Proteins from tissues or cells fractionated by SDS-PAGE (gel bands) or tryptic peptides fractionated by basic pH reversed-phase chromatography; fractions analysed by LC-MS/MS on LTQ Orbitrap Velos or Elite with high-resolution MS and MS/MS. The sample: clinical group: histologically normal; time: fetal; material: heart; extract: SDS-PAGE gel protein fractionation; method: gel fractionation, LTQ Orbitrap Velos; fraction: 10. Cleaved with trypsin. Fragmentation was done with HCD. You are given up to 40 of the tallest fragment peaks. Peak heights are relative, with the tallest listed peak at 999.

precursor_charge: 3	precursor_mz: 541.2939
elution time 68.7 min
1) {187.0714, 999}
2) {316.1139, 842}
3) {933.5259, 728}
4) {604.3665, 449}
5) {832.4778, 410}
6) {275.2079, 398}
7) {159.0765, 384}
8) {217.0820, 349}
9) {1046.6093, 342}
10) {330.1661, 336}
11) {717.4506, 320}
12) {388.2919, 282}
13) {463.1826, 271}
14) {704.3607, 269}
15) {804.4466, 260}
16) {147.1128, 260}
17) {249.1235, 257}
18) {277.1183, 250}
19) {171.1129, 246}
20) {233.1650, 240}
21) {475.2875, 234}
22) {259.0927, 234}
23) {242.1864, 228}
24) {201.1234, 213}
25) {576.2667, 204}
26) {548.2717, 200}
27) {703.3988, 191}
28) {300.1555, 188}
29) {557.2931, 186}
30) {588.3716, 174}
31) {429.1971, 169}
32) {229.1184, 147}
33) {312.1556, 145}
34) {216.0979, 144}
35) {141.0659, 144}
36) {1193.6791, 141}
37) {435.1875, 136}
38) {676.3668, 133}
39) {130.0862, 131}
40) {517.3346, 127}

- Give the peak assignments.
  m/z 130.0862: y_1-NH3
m/z 147.1128: y_1
m/z 171.1129: b_2
m/z 275.2079: y_2
m/z 300.1555: b_3
m/z 312.1556: LTD-H2O internal
m/z 316.1139: GEE internal
m/z 330.1661: LTD internal
m/z 388.2919: y_3
m/z 429.1971: b_4
m/z 463.1826: GEEF internal
m/z 517.3346: y_4
m/z 548.2717: a_5
m/z 576.2667: b_5
m/z 604.3665: y_5
m/z 717.4506: y_6
m/z 832.4778: y_7
m/z 933.5259: y_8
m/z 1046.6093: y_9
m/z 1193.6791: y_10

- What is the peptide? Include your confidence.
  IGEEFLTDLSQ(deam)LKK
ID confidence: 99%
Also possible: -

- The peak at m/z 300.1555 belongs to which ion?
  Ion: b_3. m/z: 300.1555. Corresponds to the first 3 residues (IGE), charge 1+.

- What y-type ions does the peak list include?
  y1, y2, y3, y4, y5, y6, y7, y8, y9 and y10.